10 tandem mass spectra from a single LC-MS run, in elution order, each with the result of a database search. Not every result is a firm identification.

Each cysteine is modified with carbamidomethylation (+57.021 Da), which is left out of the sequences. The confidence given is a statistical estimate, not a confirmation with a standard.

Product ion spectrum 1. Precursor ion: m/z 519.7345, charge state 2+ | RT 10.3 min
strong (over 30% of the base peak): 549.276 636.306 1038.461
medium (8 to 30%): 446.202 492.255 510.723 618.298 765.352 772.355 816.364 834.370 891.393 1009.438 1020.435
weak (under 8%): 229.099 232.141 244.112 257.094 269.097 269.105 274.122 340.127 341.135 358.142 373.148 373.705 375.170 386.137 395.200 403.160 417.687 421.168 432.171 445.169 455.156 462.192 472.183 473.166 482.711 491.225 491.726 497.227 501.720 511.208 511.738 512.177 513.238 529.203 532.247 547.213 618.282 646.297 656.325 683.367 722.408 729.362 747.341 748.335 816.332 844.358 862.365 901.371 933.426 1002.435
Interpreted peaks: y2 +GR = 232.141, y3 +Y = 395.200, y4 +P = 492.255, y5 +G = 549.276, y6 +S = 636.306, y7 +E = 765.352, y8 +S(-h2o) = 834.370, y8^2+ = 417.687, y9^2+ +F = 491.225, b3 +GFS(-h2o) = 274.122, b4 +E = 403.160, b6 +SG = 547.213, y5-17 = 532.247, y6-18 = 618.298, y7-18 = 747.341, y7-17 = 748.335, y8-18 = 816.364, y9-17^2+ = 482.711, b5-18 = 472.183, b6-18 = 529.203, precursor-18^2+ = 510.723, precursor = 1038.461
Top candidate: GFS(-h2o)ESGPYGR
Reliability: 0.90
Order not fixed by the main ion series: G9-R10

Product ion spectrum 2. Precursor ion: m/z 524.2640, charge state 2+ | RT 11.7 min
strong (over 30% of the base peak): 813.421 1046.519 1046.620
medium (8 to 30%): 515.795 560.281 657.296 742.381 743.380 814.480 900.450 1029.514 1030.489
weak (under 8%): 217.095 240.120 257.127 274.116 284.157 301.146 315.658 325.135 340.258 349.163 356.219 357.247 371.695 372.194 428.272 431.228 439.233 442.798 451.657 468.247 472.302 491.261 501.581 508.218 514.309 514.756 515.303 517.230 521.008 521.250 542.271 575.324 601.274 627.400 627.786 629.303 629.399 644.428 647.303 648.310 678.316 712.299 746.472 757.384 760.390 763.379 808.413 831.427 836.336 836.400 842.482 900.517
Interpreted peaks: y4 = 431.228, y5 +E = 560.281, y6 +S = 647.303, y7 +L = 760.390, y8 +A = 831.427, y9 +S(-h2o) = 900.450, b2 +FS(-h2o) = 217.095, y5-18 = 542.271, y6-18 = 629.303, y7-18 = 742.381, y7-18^2+ = 371.695, y7-17^2+ = 372.194, y8-18 = 813.421
Top candidate: FS(-h2o)ALSEAQGR
Reliability: 0.65
Other candidates: FSALS(-h2o)EAQGR 0.15
The fragments leave the site open.

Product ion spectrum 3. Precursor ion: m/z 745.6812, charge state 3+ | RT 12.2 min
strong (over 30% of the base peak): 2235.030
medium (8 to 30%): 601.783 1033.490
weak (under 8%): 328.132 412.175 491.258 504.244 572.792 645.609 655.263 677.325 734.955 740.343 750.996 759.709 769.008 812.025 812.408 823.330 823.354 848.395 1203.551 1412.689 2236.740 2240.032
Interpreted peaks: y4 = 491.258, y5 +W = 677.325, y7 +GN = 848.395, y10^2+ +PQE = 601.783, y12 +PI = 1412.689, b6 = 655.263, b6^2+ = 328.132, b8 +PA = 823.354, b8^2+ = 412.175, b10 +PI = 1033.490, precursor = 2235.030
Top candidate: KGCN(deam)HGPAPIPQEGNWTQSR
Reliability: 0.80

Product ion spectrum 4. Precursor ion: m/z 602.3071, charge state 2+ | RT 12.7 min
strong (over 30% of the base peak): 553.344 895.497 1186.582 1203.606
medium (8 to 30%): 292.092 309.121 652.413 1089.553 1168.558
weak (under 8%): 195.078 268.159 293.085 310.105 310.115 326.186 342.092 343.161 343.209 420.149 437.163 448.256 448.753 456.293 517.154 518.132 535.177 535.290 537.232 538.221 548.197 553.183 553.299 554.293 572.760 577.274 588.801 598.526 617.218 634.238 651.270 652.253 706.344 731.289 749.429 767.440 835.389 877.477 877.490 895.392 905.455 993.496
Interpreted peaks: y3 +PAR = 343.209, y4 +I = 456.293, y5 +P = 553.344, y6 +V = 652.413, y7 +D = 767.440, y8 +Q = 895.497, y8^2+ = 448.256, b3 +NPD(-h2o) = 309.121, b6 +QDV = 651.270, y3-17 = 326.186, y7-18 = 749.429, y8-18 = 877.490, b2-17 = 195.078, b3-17 = 292.092, b4-17 = 420.149, b5-17 = 535.177, precursor = 1203.606, QDV internal = 343.161, PD(-h2o)QDV internal = 537.232
Top candidate: NPD(-h2o)QDVPIPAR
Reliability: 0.65

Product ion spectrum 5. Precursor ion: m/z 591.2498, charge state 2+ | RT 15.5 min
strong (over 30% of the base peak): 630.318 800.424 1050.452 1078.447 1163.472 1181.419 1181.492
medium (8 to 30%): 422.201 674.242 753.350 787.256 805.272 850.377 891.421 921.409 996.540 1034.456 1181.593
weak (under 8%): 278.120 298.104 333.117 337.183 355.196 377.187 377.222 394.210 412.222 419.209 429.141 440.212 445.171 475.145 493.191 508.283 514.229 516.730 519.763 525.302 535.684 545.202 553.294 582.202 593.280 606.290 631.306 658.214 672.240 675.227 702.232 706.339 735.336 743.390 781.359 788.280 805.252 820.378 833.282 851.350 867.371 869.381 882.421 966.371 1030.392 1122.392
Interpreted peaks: y3 +MVK = 377.222, y5 +ND = 606.290, y6 +F = 753.350, y6^2+ = 377.187, y7 +D(-h2o) = 850.377, y8 +A = 921.409, y9 +E = 1050.452, b4 = 429.141, b7 +FND = 805.272, y6-18 = 735.336, y9-18^2+ = 516.730, b6-18 = 672.240, b7-18 = 787.256, precursor = 1181.492, EAD(-h2o) internal = 298.104, EAD(-h2o)F internal = 445.171
Top candidate: MEAD(-h2o)FNDMVK
Reliability: 0.90
Order not fixed by the main ion series: N6-D7, M8-K10

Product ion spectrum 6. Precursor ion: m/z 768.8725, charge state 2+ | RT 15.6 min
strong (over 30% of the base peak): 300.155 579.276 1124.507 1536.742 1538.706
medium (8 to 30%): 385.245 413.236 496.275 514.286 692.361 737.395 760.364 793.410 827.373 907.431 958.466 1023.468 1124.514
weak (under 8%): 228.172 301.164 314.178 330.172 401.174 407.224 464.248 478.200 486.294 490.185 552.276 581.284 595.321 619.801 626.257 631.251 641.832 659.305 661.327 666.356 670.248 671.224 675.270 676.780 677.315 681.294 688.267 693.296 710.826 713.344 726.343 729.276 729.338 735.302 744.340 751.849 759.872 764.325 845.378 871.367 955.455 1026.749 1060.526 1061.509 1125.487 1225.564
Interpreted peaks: y4 = 464.248, y5 +N(deam) = 579.276, y6 +L = 692.361, y7 +T = 793.410, y9 +DD = 1023.468, y10 +T = 1124.514, b3 +IAD = 300.155, b4 +I = 413.236, b5 +T = 514.286, b7 +DD = 744.340, b8 +T = 845.378, b9 +L = 958.466, b5-18 = 496.275, b8-18 = 827.373, a4 = 385.245, a5 = 486.294, precursor-18^2+ = 759.872, precursor-17^2+ = 760.364, precursor = 1536.742
Top candidate: IADITDDTLN(deam)GM(ox)IK
Reliability: 0.98
Order not fixed by the main ion series: I1-D3, G11-K14

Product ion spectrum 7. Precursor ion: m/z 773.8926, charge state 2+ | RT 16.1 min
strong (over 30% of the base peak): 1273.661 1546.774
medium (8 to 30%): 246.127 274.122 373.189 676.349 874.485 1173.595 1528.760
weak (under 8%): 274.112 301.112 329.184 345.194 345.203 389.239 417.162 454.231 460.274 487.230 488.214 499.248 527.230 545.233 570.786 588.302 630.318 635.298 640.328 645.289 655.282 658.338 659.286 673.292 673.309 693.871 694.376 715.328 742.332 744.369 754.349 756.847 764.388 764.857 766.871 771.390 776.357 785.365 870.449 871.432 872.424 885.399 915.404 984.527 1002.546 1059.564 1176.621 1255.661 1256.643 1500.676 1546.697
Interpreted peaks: y3 +ELK = 389.239, y4 +A = 460.274, y6 +SE = 676.349, y8 +VV = 874.485, y9 +Q = 1002.546, y10 +G = 1059.564, y12 +VN(deam) = 1273.661, y13^2+ +L = 693.871, b2 +CL = 274.122, b3 +V = 373.189, b4 +N(deam) = 488.214, b5 +G = 545.233, b6 +Q = 673.292, b8 +VV = 871.432, y6-18 = 658.338, y9-18 = 984.527, y12-18 = 1255.661, y12-17 = 1256.643, b5-18 = 527.230, b6-18 = 655.282, b7-18 = 754.349, a2 = 246.127, a3 = 345.194, precursor = 1546.774, N(deam)GQ internal = 301.112, SEAE internal = 417.162
Top candidate: CLVN(deam)GQVVSEAELK
Reliability: 0.95
Order not fixed by the main ion series: S9-E10, E12-K14

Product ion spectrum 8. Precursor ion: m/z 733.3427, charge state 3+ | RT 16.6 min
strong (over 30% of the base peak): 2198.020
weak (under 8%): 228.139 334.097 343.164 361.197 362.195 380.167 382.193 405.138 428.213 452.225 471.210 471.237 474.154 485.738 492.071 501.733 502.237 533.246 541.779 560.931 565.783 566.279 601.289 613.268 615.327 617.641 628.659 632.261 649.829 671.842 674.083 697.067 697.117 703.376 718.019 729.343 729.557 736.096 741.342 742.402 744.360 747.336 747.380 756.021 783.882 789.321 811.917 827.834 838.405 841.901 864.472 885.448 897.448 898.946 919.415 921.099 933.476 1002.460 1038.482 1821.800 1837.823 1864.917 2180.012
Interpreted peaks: y2 +WR = 361.197, y4 +GD = 533.246, y6 +VD = 747.336, y9 +PGT = 1002.460, y9^2+ = 501.733, y10^2+ +K = 565.783, y14^2+ = 783.882, y16^2+ +LN = 897.448, y17 +A = 1864.917, b2 +DW(diox) = 334.097, b3 +A = 405.138, b5 +LN = 632.261, b17 = 1837.823, b17^2+ = 919.415, precursor = 2198.020, y10^2+ M+1 = 566.279
Top candidate: DW(diox)ALNIDHAKPGTVDGDWR
Reliability: 0.40

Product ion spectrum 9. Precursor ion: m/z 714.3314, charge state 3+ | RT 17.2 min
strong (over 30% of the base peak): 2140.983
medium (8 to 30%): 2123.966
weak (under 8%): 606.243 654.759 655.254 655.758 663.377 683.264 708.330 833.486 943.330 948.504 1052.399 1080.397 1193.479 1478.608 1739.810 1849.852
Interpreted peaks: y5 = 663.377, y7 +GI = 833.486, y8 +N(deam) = 948.504, y14 = 1739.810, b7 = 943.330, b8 +H = 1080.397, b9 +L = 1193.479, b10^2+ +N(deam) = 654.759, b11^2+ +G = 683.264, b12 +I = 1478.608, y15-18 = 1849.852, a8 = 1052.399, precursor-18^3+ = 708.330, precursor = 2140.983
Top candidate: CLQHECDHLN(deam)GILFVER
Reliability: 0.90
Order not fixed by the main ion series: C1-Q3, H4-D7, L13-R17

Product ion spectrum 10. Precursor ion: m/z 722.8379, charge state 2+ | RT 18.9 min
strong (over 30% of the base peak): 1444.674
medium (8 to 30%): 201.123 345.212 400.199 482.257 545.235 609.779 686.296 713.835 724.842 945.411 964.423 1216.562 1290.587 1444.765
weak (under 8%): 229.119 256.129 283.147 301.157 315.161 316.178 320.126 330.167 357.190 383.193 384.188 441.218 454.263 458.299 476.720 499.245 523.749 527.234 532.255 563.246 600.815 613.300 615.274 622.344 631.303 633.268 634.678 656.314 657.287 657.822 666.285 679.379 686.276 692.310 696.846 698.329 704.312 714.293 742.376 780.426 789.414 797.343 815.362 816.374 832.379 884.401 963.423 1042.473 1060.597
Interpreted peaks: y5 = 615.274, y8 +MQA = 945.411, y11 +ATV = 1216.562, b2 +DL = 229.119, y7-17 = 797.343, y12-18^2+ = 656.314, b4-18 = 383.193, b5-18 = 482.257, b6-18 = 613.300, a2 = 201.123, precursor-18^2+ = 713.835, precursor = 1444.674
Top candidate: DLATVMQAAE(-h2o)EER
Reliability: 0.10
Other candidates: DLATVMQAAEE(-h2o)ER 0.10; DLATVMQAAEEE(-h2o)R 0.10; DLAT(-h2o)VMQAAEEER 0.05
The fragments leave the site open.

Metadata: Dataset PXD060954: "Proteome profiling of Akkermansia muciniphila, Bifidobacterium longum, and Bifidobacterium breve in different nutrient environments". organism=Akkermansia muciniphila ATCC BAA-835. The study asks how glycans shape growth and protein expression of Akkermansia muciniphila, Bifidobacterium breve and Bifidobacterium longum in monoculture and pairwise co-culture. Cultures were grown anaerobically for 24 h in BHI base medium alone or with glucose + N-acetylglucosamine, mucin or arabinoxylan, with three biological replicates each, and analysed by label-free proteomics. Cell pellets lysed in 8 M urea, reduced, FASP alkylation and trypsin digestion, C18 ZipTip desalting; nanoElute C18 (25 cm Aurora) separation on a timsTOF Pro in positive DDA-PASEF mode; spectral counting (NSAF) quantification. Conditions of this sample: strain: ATCC BAA-835; treatment: monoculture; medium: BHI base medium; material: cell pellet; time: 24 h. The peptides result from digestion with trypsin. Spectra from timsTOF Pro.